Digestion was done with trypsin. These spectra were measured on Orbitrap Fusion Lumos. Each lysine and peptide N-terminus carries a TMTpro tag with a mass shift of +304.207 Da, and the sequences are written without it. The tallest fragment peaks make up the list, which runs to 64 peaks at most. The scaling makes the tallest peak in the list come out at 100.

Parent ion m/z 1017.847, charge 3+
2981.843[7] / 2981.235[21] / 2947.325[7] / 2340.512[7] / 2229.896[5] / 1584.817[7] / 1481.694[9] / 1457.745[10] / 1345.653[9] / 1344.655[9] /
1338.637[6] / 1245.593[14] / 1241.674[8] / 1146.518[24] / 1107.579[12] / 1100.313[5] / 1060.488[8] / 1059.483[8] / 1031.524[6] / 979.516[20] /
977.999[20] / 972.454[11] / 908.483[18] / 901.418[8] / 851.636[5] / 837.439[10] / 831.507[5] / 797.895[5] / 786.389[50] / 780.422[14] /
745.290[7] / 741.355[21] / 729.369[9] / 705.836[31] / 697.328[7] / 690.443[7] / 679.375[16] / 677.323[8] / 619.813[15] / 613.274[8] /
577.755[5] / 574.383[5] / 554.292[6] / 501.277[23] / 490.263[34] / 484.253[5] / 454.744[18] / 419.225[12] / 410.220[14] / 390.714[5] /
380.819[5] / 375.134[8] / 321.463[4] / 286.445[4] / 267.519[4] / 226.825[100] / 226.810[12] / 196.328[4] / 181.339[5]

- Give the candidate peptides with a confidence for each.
  NM[Oxidation]ITGAAQMDGAILVVSSADGPMPQTR (high)

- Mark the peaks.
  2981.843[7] unassigned / 2981.235[21] unassigned / 2947.325[7] unassigned / 2340.512[7] unassigned / 2229.896[5] unassigned / 1584.817[7] unassigned / 1481.694[9] b12 / 1457.745[10] y14 / 1345.653[9] y13 isotope / 1344.655[9] y13 /
1338.637[6] unassigned / 1245.593[14] y12 / 1241.674[8] unassigned / 1146.518[24] y11 / 1107.579[12] b8 / 1100.313[5] unassigned / 1060.488[8] y10 isotope / 1059.483[8] y10 / 1031.524[6] unassigned / 979.516[20] b7 /
977.999[20] unassigned / 972.454[11] y9 / 908.483[18] b6 / 901.418[8] y8 / 851.636[5] unassigned / 837.439[10] b5 / 831.507[5] unassigned / 797.895[5] unassigned / 786.389[50] y7 / 780.422[14] b4 /
745.290[7] unassigned / 741.355[21] unassigned / 729.369[9] y6 / 705.836[31] unassigned / 697.328[7] unassigned / 690.443[7] unassigned / 679.375[16] b3 / 677.323[8] unassigned / 619.813[15] unassigned / 613.274[8] unassigned /
577.755[5] unassigned / 574.383[5] unassigned / 554.292[6] unassigned / 501.277[23] y4 / 490.263[34] unassigned / 484.253[5] y4-NH3 / 454.744[18] unassigned / 419.225[12] unassigned / 410.220[14] unassigned / 390.714[5] unassigned /
380.819[5] unassigned / 375.134[8] internal-QMD / 321.463[4] unassigned / 286.445[4] unassigned / 267.519[4] unassigned / 226.825[100] unassigned / 226.810[12] unassigned / 196.328[4] unassigned / 181.339[5] unassigned

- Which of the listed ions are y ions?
  y4, y6, y7, y8, y9, y10, y11, y12, y13 and y14.

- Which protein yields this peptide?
  Elongation factor Tu (tuf, Q6MJ00), residues 91 to 117.

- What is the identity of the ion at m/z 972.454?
  It is y9 at m/z 972.454: the last 9 residues (ADGPMPQTR), charge 1+.

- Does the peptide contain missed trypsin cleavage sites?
  Count: 0.